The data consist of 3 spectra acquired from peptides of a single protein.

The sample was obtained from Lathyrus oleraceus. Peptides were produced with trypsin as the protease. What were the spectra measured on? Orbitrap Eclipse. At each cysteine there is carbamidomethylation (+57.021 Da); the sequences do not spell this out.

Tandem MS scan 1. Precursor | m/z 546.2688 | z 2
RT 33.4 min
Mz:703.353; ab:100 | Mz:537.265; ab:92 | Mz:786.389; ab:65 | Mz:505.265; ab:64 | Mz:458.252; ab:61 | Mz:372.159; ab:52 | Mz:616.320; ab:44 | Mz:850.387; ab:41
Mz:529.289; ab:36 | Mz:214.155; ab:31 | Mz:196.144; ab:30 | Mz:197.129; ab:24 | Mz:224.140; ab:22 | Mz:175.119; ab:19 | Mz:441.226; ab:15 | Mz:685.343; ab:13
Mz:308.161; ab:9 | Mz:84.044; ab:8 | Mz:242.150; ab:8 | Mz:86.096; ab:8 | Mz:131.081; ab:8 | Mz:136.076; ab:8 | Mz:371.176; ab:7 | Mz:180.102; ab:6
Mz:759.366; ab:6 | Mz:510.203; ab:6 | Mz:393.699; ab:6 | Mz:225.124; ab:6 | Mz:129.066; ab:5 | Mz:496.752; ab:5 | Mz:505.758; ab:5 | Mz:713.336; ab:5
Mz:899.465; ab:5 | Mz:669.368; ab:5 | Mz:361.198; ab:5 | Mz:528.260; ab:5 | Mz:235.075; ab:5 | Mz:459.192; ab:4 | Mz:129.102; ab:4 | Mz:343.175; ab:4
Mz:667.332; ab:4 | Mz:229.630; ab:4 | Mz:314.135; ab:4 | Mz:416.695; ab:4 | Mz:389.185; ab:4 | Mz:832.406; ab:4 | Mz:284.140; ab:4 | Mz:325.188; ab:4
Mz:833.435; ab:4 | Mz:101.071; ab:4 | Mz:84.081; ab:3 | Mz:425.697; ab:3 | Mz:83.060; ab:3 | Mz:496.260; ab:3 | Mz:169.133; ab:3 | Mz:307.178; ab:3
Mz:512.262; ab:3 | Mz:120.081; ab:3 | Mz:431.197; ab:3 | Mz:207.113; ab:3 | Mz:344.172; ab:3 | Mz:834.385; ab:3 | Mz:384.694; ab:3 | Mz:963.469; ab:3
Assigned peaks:
mz,ion
175.12,y(1) +R
361.20,y(2) +W
458.25,y(3) +P
529.29,y(4) +A
616.32,y(5) +S
703.35,y(6) +S
850.39,y(7) +M(ox)
425.70,y(7)++
963.47,y(8) +L
242.15,b(2) +QL
389.19,b(3) +M(ox)
344.17,y(2)-NH3
441.23,y(3)-NH3
512.26,y(4)-NH3
685.34,y(6)-H2O
343.18,y(6)-H2O++
786.39,y(7)-CH4SO
393.70,y(7)-CH4SO++
416.70,y(7)-H2O++
224.14,b(2)-H2O
225.12,b(2)-NH3
325.19,b(3)-CH4SO
371.18,b(3)-H2O
372.16,b(3)-NH3
459.19,b(4)-NH3
101.07,a(1)
214.16,a(2)
537.27,precursor-H2O++
235.08,int(M(ox)S)
284.14,int(PW)
84.04,Imm-Q-NH3
86.10,Imm-L/I
Suggested sequence: QLM(ox)SSAPWR
Estimated confidence: very strong, 99%

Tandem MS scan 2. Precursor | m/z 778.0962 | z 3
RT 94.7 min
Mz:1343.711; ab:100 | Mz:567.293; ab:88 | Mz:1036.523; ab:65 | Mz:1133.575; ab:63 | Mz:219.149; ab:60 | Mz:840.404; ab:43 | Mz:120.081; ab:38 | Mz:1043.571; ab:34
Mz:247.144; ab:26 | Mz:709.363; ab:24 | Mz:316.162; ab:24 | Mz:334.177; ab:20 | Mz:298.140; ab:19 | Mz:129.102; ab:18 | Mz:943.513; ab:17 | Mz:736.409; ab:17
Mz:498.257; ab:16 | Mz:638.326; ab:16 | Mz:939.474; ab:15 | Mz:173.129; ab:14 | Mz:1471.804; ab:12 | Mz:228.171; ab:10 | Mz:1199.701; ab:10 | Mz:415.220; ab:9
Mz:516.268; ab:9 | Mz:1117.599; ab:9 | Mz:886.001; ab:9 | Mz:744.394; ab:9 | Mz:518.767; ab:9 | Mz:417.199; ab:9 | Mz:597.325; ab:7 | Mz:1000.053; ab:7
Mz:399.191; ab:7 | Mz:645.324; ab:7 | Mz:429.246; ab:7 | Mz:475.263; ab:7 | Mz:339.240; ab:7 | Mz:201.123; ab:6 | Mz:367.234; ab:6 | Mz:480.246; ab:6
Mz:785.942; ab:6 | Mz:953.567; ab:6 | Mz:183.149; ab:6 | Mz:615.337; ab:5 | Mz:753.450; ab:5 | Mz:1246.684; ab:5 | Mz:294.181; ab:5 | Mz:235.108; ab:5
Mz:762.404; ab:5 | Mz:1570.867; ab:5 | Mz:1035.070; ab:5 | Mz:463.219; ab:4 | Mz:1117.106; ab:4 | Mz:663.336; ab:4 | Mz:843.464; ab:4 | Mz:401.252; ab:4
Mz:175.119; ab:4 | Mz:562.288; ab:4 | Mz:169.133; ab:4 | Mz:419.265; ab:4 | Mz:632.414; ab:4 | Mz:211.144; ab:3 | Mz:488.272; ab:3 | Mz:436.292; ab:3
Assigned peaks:
mz,ion
175.12,y(1) +R
475.26,y(4) +NVS
638.33,y(5) +Y
709.36,y(6) +A
840.40,y(7) +M
939.47,y(8) +V
1036.52,y(9) +P
518.77,y(9)++
1133.58,y(10) +P
567.29,y(10)++
1343.71,y(12) +PL
1471.80,y(13) +K
736.41,y(13)++
1570.87,y(14) +V
785.94,y(14)++
886.00,y(16)++ +TV
943.51,y(17)++ +D
1000.05,y(18)++ +I
1043.57,y(19)++ +S
1117.11,y(20)++ +F
247.14,b(2) +VF
334.18,b(3) +S
562.29,b(5) +ID
663.34,b(6) +T
762.40,b(7) +V
1199.70,b(11)
316.16,b(3)-H2O
429.25,b(4)-H2O
645.32,b(6)-H2O
744.39,b(7)-H2O
843.46,b(8)-H2O
219.15,a(2)
173.13,int(SI-CO)
183.15,int(PL-CO)
201.12,int(SI)
211.14,int(PL)
228.17,int(VK)
235.11,int(FS)
294.18,int(PPV)
339.24,int(KPL)
415.22,int(DTVV)
417.20,int(SIDT)
436.29,int(KPLP)
463.22,int(FSID)
120.08,Imm-F
1117.60,y(20)++ 13C
Suggested sequence: VFSIDTVVKPLPPVMAYNVSR
Estimated confidence: very strong, 99%

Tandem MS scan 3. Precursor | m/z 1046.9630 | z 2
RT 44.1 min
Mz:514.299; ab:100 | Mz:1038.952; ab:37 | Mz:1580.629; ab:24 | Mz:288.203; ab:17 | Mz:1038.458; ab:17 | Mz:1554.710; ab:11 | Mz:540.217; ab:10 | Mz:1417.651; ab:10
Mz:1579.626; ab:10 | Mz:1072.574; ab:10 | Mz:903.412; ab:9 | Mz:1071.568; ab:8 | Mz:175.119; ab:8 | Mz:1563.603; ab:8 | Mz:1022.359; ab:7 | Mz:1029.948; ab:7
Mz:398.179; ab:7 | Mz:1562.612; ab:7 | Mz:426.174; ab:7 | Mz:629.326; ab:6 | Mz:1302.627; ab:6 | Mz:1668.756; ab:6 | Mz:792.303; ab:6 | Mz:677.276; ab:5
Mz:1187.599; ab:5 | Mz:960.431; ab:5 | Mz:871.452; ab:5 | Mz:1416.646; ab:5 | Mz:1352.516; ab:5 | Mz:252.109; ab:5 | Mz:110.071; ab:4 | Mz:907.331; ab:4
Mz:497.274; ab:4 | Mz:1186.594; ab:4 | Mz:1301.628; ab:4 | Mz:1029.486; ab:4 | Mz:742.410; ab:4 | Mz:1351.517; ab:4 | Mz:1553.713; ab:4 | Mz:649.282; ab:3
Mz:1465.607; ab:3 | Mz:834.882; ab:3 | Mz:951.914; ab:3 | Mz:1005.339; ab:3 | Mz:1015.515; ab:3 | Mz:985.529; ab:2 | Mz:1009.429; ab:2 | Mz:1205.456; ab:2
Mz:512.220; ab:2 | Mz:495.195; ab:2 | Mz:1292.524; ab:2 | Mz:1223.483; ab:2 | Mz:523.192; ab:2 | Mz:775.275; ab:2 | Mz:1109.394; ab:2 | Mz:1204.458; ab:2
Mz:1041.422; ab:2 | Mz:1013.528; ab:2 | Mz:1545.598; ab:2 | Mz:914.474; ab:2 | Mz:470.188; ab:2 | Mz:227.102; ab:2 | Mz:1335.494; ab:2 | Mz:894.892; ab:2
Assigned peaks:
mz,ion
175.12,y(1) +R
288.20,y(2) +L
514.30,y(4) +PE
629.33,y(5) +D
742.41,y(6) +I
871.45,y(7) +E
1071.57,y(9) +SI
1186.59,y(10) +D
1301.63,y(11) +D
1416.65,y(12) +D
1553.71,y(13) +H
426.17,b(4)
540.22,b(5) +N
677.28,b(6) +H
792.30,b(7) +D
907.33,b(8) +D
1022.36,b(9) +D
1109.39,b(10) +S
1351.52,b(12) +IE
1579.63,b(14) +ID
497.27,y(4)-NH3
523.19,b(5)-NH3
775.28,b(7)-NH3
1005.34,b(9)-NH3
1204.46,b(11)-H2O
1205.46,b(11)-NH3
1562.61,b(14)-NH3
398.18,a(4)
512.22,a(5)
649.28,a(6)
1038.46,precursor-NH3++
227.10,int(PE)
252.11,int(NH)
110.07,Imm-H
1038.95,precursor-NH3++ 13C
1072.57,y(9) 13C
1187.60,y(10) 13C
1302.63,y(11) 13C
1352.52,b(12) 13C
1563.60,b(14)-NH3 13C
Suggested sequence: SSNHNHDDDSIEIDPELR
Estimated confidence: very strong, 99%

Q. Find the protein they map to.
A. Uncharacterized protein (KIW84_076220, A0A9D4VXI3, Pisum sativum).

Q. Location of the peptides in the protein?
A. QLMSSAPWR (8-16), SSNHNHDDDSIEIDPELR (48-65), VFSIDTVVKPLPPVMAYNVSR (78-98).

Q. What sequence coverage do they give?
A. In residues: 48 of 135, or 36%.